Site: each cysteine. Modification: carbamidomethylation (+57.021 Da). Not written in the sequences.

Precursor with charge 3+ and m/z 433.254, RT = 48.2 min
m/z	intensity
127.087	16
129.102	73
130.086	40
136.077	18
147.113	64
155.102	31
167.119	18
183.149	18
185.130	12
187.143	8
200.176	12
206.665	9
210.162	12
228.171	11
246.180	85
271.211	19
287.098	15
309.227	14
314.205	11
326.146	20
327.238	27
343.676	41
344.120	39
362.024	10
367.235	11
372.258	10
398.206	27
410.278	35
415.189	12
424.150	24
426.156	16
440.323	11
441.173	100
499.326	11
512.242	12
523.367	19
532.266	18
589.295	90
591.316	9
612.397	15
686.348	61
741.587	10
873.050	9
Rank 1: KVVITAPGGNDVK
Estimated probability: 0.99
Alternatives: n/a
Mods: none; Intensity explained: 69%; From protein: Glyceraldehyde-3-phosphate dehydrogenase (gap, A0A0H2ZNS0); Protein positions: 116-128; Species: Streptococcus pneumoniae; Residues the ladder does not order: K1-V2, T5-A6, G9-D11
Peak annotations:
127.087	16	unknown
129.102	73	y1-H2O
130.086	40	y1-NH3
136.077	18	unknown
147.113	64	y1
155.102	31	unknown
167.119	18	unknown
183.149	18	unknown
185.130	12	unknown
187.143	8	unknown
200.176	12	a2
206.665	9	unknown
210.162	12	b2-H2O
228.171	11	b2
246.180	85	y2
271.211	19	unknown
287.098	15	internal GND
309.227	14	b3-H2O
314.205	11	internal VIT
326.146	20	internal PGGN
327.238	27	b3
343.676	41	y7 2+
344.120	39	internal GGND
362.024	10	unknown
367.235	11	unknown
372.258	10	unknown
398.206	27	unknown
410.278	35	unknown
415.189	12	unknown
424.150	24	unknown
426.156	16	unknown
440.323	11	b4
441.173	100	internal PGGND
499.326	11	unknown
512.242	12	unknown
523.367	19	b5-H2O
532.266	18	y5
589.295	90	y6
591.316	9	unknown
612.397	15	b6
686.348	61	y7
741.587	10	unknown
873.050	9	unknown

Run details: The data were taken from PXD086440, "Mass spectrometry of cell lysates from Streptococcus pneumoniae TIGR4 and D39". The study's record names Streptococcus pneumoniae TIGR4 and Streptococcus pneumoniae D39. Cell lysates of Streptococcus pneumoniae strains TIGR4, a TIGR4 prp deletion mutant and D39 were fractionated by size-exclusion chromatography to identify an unknown protease. Protein bands from SDS-PAGE of the collected fractions were excised and identified by LC-MS/MS. The sample: strain: TIGR4; genotype: wild type; material: cell lysate; extract: size-exclusion fractions 4-5, >10 kDa, SDS-PAGE band. Protease used: trypsin. What were the spectra measured on? Q Exactive HF.